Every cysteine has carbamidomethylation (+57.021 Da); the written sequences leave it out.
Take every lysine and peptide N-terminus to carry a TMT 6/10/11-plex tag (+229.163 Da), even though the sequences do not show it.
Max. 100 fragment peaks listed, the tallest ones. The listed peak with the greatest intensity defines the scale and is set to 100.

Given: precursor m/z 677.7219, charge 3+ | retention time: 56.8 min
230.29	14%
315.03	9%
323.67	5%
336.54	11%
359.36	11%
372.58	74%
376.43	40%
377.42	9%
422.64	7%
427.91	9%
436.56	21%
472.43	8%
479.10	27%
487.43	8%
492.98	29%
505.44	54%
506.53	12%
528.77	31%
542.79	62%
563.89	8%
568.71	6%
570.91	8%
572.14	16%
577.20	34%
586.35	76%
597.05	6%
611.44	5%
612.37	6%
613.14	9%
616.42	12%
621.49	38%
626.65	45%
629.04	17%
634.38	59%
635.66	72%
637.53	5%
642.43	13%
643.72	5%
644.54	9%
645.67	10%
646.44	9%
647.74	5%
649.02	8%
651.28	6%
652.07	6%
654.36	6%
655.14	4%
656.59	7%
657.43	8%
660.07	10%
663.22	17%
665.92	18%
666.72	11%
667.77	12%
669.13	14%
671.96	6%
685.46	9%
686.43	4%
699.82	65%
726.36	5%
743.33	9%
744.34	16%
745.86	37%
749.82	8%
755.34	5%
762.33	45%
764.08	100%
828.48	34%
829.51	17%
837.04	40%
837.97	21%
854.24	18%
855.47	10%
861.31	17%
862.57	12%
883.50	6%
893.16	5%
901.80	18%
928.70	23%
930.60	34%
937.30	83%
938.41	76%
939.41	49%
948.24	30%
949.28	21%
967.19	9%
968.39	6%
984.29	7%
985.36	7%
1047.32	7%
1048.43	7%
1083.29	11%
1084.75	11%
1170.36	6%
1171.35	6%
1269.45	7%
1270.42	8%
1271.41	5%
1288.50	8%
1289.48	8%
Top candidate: ELRDQIVSVQEEK
Confidence: 99%
Modified residues: only the fixed ones | Precursor mass error: +1.2 ppm | Cleavages seen: 12 of 12 | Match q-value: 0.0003 | Order not fixed by the main ion series: none
Peak identities:
- y1, 376.43
- y2, 505.44
- y3, 634.38
- y4, 762.33
- y5, 861.31
- y12²⁺, 837.04
- b1, 359.36
- b2, 472.43
- b3²⁺, 315.03
- b4, 743.33
- b4²⁺, 372.58
- b5²⁺, 436.56
- b6²⁺, 492.98
- b7²⁺, 542.79
- b9²⁺, 635.66
- b10²⁺, 699.82
- b11²⁺, 764.08
- b12²⁺, 828.48
- y3-H2O, 616.42
- y4-H2O, 744.34
- b3-NH3, 611.44
- b4-NH3, 726.36
- precursor-H2O³⁺, 671.96
- y1 isotope, 377.42
- y2 isotope, 506.53

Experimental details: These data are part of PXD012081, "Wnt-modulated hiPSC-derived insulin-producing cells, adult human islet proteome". Sample: Homo sapiens. Recorded for this sample: run type: fraction series; material: hiPSC-derived pancreatic endocrine cells and adult pancreatic islets (mixed in TMT pool); extract: basic pH reversed-phase peptide fraction. Digestion of the proteins employed trypsin. Run on Orbitrap Fusion, fragmented with CID. Low-resolution MS/MS; allow 0.5 m/z on fragment masses.